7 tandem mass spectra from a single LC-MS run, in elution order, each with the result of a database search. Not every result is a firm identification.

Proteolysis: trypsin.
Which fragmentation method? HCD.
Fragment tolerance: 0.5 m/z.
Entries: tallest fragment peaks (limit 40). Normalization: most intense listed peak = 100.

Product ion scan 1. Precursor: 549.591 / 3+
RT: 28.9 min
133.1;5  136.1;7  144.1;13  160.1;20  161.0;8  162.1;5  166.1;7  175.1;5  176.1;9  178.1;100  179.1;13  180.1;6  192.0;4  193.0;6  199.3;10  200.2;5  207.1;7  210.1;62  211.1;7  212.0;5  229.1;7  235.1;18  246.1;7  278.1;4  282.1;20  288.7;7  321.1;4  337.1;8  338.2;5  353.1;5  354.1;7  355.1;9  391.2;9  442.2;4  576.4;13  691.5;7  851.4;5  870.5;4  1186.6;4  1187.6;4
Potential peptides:
* LIPHN[Deamidated]GYC[Carbamidomethyl]DGKSER (85%)
Modifications: deamidation on N5 and carbamidomethylation on C8
Interpreted peaks: 175.1 = y(1) | 391.2 = y(3) | 691.5 = y(6) | 851.4 = y(7) | 1186.6 = y(10) | 442.2 = y(11)³⁺ | 199.3 = a(2) | 576.4 = y(5) or b(5) | 136.1 = Y immonium | 1187.6 = y(10) M+1

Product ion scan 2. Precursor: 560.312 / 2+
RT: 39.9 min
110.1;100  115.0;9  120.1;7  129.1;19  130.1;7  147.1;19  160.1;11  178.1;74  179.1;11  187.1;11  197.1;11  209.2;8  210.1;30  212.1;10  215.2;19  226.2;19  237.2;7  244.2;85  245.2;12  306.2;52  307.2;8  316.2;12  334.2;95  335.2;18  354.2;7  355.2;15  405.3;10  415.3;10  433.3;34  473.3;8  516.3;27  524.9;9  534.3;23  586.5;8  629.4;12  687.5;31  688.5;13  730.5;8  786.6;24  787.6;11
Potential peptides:
* VN[Ammonia-loss]HVTLTQPK (75%)
Interpreted peaks: 147.1 = y(1) | 244.2 = y(2) | 473.3 = y(4) | 586.5 = y(5) | 687.5 = y(6) | 786.6 = y(7) | 197.1 = b(2) | 334.2 = b(3) | 433.3 = b(4) | 534.3 = b(5) | 129.1 = y(1)-H2O | 226.2 = y(2)-H2O | 354.2 = y(3)-H2O | 355.2 = y(3)-NH3 | 316.2 = b(3)-H2O | 415.3 = b(4)-H2O | 516.3 = b(5)-H2O | 629.4 = b(6)-H2O | 730.5 = b(7)-H2O | 306.2 = a(3) | 405.3 = a(4) | 110.1 = H immonium | 688.5 = y(6) M+1 | 787.6 = y(7) M+1

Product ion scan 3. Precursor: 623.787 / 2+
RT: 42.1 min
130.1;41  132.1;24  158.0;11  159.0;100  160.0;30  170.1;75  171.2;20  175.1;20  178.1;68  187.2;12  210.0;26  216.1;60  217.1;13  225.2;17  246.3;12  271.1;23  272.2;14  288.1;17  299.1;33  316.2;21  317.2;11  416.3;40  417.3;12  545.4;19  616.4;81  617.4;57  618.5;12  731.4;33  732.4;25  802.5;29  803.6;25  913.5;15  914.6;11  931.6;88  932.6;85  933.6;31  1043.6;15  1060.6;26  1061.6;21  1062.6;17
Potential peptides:
* WEEADAEAVAR (99%)
Modifications: none
Interpreted peaks: 175.1 = y(1) | 246.3 = y(2) | 416.3 = y(4) | 545.4 = y(5) | 616.4 = y(6) | 731.4 = y(7) | 802.5 = y(8) | 931.6 = y(9) | 1060.6 = y(10) | 316.2 = b(2) | 913.5 = y(9)-H2O | 1043.6 = y(10)-NH3 | 288.1 = a(2) | 914.6 = y(9)-H2O M+1 | 1061.6 = y(10) M+1

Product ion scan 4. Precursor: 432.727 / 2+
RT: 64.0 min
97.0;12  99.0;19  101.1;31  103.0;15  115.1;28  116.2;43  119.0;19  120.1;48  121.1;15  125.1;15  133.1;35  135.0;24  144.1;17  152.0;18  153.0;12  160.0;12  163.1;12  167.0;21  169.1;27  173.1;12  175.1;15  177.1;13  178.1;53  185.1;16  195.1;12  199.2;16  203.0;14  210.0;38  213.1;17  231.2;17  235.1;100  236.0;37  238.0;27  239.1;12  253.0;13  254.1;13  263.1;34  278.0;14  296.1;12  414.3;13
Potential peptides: no peptide assigned

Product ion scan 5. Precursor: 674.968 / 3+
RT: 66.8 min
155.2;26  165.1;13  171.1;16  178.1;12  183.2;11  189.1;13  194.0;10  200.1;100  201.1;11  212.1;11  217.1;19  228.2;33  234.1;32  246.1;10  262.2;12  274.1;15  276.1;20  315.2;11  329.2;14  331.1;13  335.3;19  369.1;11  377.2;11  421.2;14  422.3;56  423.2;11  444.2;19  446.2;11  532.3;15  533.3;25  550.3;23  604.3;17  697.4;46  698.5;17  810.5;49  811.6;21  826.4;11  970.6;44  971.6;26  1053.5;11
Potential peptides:
* [Carbamidomethyl]-AVTDC[Carbamidomethyl]TSNFC[Carbamidomethyl]LFQSTSK (70%)
Interpreted peaks: 234.1 = y(2) | 335.3 = y(3) | 422.3 = y(4) | 550.3 = y(5) | 697.4 = y(6) | 810.5 = y(7) | 970.6 = y(8) | 228.2 = b(2) | 329.2 = b(3) | 444.2 = b(4) | 604.3 = b(5) | 1053.5 = b(9) | 217.1 = y(2)-NH3 | 532.3 = y(5)-H2O | 533.3 = y(5)-NH3 | 200.1 = a(2) | 423.2 = y(4) M+1 | 698.5 = y(6) M+1 | 811.6 = y(7) M+1 | 971.6 = y(8) M+1

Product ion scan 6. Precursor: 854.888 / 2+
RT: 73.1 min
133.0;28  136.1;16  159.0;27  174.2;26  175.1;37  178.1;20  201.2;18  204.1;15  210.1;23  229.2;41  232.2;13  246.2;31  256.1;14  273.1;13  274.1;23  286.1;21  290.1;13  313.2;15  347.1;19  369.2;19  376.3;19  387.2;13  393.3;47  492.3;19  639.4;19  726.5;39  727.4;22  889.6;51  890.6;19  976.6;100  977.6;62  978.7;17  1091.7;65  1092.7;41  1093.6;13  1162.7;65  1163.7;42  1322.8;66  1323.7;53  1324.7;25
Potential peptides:
* LDGTC[Carbamidomethyl]ADSYSFVFAR (99%)
Modifications: carbamidomethylation on C5
Interpreted peaks: 175.1 = y(1) | 246.2 = y(2) | 393.3 = y(3) | 492.3 = y(4) | 639.4 = y(5) | 726.5 = y(6) | 889.6 = y(7) | 976.6 = y(8) | 1091.7 = y(9) | 1162.7 = y(10) | 1322.8 = y(11) | 229.2 = b(2) | 286.1 = b(3) | 387.2 = b(4) | 376.3 = y(3)-NH3 | 369.2 = b(4)-H2O | 201.2 = a(2) | 136.1 = Y immonium | 727.4 = y(6) M+1 | 890.6 = y(7) M+1 | 977.6 = y(8) M+1 | 1092.7 = y(9) M+1 | 1163.7 = y(10) M+1 | 1323.7 = y(11) M+1

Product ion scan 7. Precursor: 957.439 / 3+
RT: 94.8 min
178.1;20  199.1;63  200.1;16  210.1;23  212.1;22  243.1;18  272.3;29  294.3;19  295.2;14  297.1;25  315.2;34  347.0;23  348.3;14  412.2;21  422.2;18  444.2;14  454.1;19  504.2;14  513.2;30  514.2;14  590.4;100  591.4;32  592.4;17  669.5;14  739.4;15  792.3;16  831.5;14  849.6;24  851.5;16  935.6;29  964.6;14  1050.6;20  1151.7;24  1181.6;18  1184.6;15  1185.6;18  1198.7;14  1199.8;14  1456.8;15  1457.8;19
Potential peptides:
* LLN[Ammonia-loss]NWDVC[Carbamidomethyl]ADMVGTFTDTEDPAKFK (15%)
* LLNN[Ammonia-loss]WDVC[Carbamidomethyl]ADMVGTFTDTEDPAKFK (15%)
The peaks do not settle the modification site.
Interpreted peaks under the best match: 294.3 = y(2) | 590.4 = y(5) | 935.6 = y(8) | 1050.6 = y(9) | 1151.7 = y(10) | 1456.8 = y(13) | 739.4 = b(6) | 1184.6 = b(10) | 851.5 = b(15)-H2O²⁺ | 199.1 = a(2) | 591.4 = y(5) M+1